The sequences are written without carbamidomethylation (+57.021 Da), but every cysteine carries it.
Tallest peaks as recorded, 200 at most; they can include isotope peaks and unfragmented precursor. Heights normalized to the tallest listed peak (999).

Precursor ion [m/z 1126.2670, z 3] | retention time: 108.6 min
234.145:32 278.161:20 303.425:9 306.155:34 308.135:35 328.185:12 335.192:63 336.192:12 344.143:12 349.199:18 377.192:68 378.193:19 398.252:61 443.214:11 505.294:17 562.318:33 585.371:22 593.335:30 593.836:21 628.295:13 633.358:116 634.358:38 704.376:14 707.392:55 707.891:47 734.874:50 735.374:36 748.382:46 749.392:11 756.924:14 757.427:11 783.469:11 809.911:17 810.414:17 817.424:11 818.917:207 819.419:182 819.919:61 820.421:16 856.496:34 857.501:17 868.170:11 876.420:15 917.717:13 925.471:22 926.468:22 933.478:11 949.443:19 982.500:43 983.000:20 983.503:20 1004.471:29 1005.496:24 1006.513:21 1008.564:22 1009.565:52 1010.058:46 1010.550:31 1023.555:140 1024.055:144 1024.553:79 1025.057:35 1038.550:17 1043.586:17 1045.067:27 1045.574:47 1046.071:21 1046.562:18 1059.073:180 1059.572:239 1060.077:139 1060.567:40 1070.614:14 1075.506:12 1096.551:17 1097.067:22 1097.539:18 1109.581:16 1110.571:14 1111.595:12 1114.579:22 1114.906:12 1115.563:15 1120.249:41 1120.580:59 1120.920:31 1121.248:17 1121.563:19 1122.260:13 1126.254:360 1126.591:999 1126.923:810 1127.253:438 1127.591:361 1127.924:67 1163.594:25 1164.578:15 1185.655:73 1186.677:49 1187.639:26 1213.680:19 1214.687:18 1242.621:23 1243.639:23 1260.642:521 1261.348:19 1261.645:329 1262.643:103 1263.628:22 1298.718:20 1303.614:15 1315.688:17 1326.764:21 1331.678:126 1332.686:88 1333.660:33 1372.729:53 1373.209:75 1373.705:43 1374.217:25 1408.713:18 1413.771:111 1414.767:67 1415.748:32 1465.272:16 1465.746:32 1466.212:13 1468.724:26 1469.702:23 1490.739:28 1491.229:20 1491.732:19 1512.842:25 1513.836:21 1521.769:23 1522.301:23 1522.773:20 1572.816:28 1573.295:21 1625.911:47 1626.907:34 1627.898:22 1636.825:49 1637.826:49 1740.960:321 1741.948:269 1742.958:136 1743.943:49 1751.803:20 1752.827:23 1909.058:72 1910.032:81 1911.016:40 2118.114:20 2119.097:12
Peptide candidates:
1. LAGRPVYVTIDIDVLDPAHAPGTGTVDAGGITSK	0.99
Formula: C149H242N40O49 | Monoisotopic mass: 3375.7674 Da | Error: +3.5 ppm | Intensity explained: 52% | From protein: Agmatinase (BATR1942_16705, A0ABM5M259) | Measured neutral mass: 3375.779 Da
Fragment matches: 1260.642: y_14; 1261.645: y_14 13C; 1740.960: b_16; 1741.948: b_16 13C; 1059.572: b_20++ 13C; 818.917: y_18++; 819.419: y_18++ 13C; 1059.073: b_20++; 1024.055: b_19++ 13C; 1023.555: b_19++; 1060.077: b_20++ 13C2; 1742.958: b_16 13C2; 1331.678: y_15; 633.358: y_7; 1413.771: b_13; 1262.643: y_14 13C2; 1332.686: y_15 13C; 1024.553: b_19++ 13C2; 1185.655: b_11; 1909.058: b_18; 377.192: internal PAHA; 1414.767: b_13 13C; 335.192: y_3; 398.252: b_4; 819.919: y_18++ 13C2; 1120.580: prec-H2O+++ 13C; 707.392: b_13++; 1372.729: b_27++; 734.874: y_16++; 1637.826: y_18 13C; 1636.825: y_18; 707.891: b_13++ 13C; 1625.911: b_15; 748.382: y_8; 982.500: y_21++; 1120.249: prec-H2O+++; 634.358: y_7 13C; 735.374: y_16++ 13C; 1025.057: b_19++ 13C3; 856.496: b_8; 306.155: internal PAH; 1626.907: b_15 13C; 562.318: y_6; 234.145: y_2; 1120.920: prec-H2O+++ 13C2; 593.335: b_11++; 1468.724: y_16; 1163.594: y_13; 1512.842: b_14; 1242.621: y_14-H2O; 1627.898: b_15 13C2; 593.836: b_11++ 13C; 1513.836: b_14 13C; 983.503: y_21++ 13C2; 983.000: y_21++ 13C; 378.193: internal PAHA 13C; 809.911: y_18-H2O++; 810.414: y_18-H2O++ 13C; 857.501: b_8 13C; 505.294: y_5; 1096.551: y_23++; 1121.248: prec-H2O+++ 13C3; 820.421: y_18++ 13C3; 1465.272: b_30++; 876.420: y_19++; 756.924: b_14++; 344.143: internal DID; 328.185: internal IDV; 336.192: y_3 13C; 749.392: y_8 13C; 443.214: internal DIDV; 757.427: b_14++ 13C

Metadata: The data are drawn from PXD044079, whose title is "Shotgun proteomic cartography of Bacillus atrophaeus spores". Derived from Bacillus atrophaeus ATCC 9372. The sample: strain: ATCC 9372; material: spores; extract: SDS-PAGE single band, trypsin digest. The peptides come from proteins digested with trypsin. Analysis was carried out on Q Exactive HF.